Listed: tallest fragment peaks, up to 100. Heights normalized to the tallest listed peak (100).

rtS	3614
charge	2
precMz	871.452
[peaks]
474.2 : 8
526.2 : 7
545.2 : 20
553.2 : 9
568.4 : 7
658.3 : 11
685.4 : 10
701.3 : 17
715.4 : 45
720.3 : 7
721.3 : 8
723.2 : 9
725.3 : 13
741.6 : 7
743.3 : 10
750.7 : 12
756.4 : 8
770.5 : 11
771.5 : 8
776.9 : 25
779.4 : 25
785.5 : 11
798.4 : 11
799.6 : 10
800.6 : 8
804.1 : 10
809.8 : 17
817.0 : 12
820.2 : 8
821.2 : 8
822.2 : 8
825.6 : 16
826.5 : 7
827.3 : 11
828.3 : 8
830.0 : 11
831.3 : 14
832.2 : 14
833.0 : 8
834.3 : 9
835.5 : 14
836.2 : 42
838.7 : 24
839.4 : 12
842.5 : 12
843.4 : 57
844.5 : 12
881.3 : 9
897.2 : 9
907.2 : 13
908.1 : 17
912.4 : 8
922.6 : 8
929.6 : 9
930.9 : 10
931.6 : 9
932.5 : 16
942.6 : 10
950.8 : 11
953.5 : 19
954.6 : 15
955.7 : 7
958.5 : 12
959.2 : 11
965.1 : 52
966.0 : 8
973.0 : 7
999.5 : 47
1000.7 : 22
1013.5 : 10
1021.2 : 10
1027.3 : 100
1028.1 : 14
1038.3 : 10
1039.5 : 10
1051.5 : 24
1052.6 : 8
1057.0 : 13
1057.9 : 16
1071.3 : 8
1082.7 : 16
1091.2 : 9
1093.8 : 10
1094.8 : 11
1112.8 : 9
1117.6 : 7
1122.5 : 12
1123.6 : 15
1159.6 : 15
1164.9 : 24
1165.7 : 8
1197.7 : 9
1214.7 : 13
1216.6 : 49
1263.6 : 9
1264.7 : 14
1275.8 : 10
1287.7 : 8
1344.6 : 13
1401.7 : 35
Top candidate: ALGVGGAGC[+57.0215]GVQGLAS[+27.9949]LAR (confidence 0.85); alternatively anything else (confidence 0.15)
PTMs: carbamidomethylation on C9 and formylation on S16
Elemental formula: C72H124N24O24S
Calculated monoisotopic mass: 1740.8941 Da
Explained intensity: 32%
Bonds covered: 14 of 18
Residues the ladder does not order: G3-V4, S16-R19
Peak labels: y4+ (474.2) | b7+ (526.2) | y5+ (545.2) | y6+ (658.3) | y15++ (701.3) | y7+ (715.4) | b9-H2O+ (725.3) | b9+ (743.3) | y17++ (779.4) | y18++ (836.2) | y8+ (843.4) | y8+ M+1 (844.5) | y9+ (942.6) | y10+ (999.5) | y10+ M+1 (1000.7) | y11+ (1159.6) | b14+ (1197.7) | y12+ (1216.6) | y13+ (1287.7) | y14+ (1344.6) | y15+ (1401.7)

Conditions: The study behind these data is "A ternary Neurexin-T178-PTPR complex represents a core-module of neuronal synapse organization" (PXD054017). Organisms in this study: Mus musculus and Rattus norvegicus. Digestion was done with trypsin. The method of fragmentation was CID. Fragments were measured at unit resolution, so match them within 0.5 m/z.